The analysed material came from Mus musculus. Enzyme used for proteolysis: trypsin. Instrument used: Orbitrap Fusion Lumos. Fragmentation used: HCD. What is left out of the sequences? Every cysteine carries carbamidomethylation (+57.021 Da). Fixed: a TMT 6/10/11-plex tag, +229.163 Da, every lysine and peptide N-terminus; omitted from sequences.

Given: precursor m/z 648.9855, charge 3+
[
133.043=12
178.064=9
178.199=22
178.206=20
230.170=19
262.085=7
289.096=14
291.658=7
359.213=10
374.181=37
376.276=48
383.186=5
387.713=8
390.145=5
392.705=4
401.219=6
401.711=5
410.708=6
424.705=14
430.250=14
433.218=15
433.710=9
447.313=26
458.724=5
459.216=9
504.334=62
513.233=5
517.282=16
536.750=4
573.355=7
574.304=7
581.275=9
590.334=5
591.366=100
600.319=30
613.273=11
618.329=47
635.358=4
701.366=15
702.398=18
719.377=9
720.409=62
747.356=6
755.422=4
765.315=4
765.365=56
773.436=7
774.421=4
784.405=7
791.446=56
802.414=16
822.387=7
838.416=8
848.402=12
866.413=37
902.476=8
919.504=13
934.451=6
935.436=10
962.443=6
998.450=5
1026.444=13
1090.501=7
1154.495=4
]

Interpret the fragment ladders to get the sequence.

Precursor (3+) at m/z 648.9855: neutral mass 1943.935 Da.

y ladder (C-terminus first), start = water + proton (19.018):
y1 376.276: +357.258 = K(+229.16)
y2 447.313: +71.037 = A
y3 504.334: +57.021 = G
y4 591.366: +87.032 = S
y5 720.409: +129.043 = E
y6 791.446: +71.037 = A
y7 919.504: +128.058 = Q
Difference between MH+ and the last y ion: 1025.44 = an open gap

The b series is read from the N-terminus and starts from a proton (1.007):
b1 359.213: +358.206 = E with the terminal +229.16
b2 430.250: +71.037 = A
b3 517.282: +87.032 = S
b4 618.329: +101.047 = T
b5 765.365: +147.036 = M(+15.99)
b6 866.413: +101.048 = T
b7 1026.444: +160.031 = C(+57.02)
b8 1154.495: +128.051 = Q

The sequence assigned to this spectrum is EASTM[+15.9949]TCQAESGAK, and its computed mass is 1943.933 Da.

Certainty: almost certain, 99%
Fragment ions: 376.276 = y1, 447.313 = y2, 504.334 = y3, 591.366 = y4, 720.409 = y5, 791.446 = y6, 919.504 = y7, 359.213 = b1, 430.250 = b2, 517.282 = b3, 618.329 = b4, 765.365 = b5, 866.413 = b6, 1026.444 = b7, 1154.495 = b8, 573.355 = y4-H2O, 702.398 = y5-H2O, 773.436 = y6-H2O, 774.421 = y6-NH3, 387.713 = y6-NH3²⁺, 902.476 = y7-NH3, 600.319 = b4-H2O, 701.366 = b5-CH4SO, 747.356 = b5-H2O, 802.414 = b6-CH4SO, 848.402 = b6-H2O, 962.443 = b7-CH4SO, 1090.501 = b8-CH4SO, 590.334 = a4, 838.416 = a6, 998.450 = a7, 262.085 = internal TC, 289.096 = internal CQ, 390.145 = internal TCQ, 133.043 = imm. C(cam), 230.170 = cleaved tag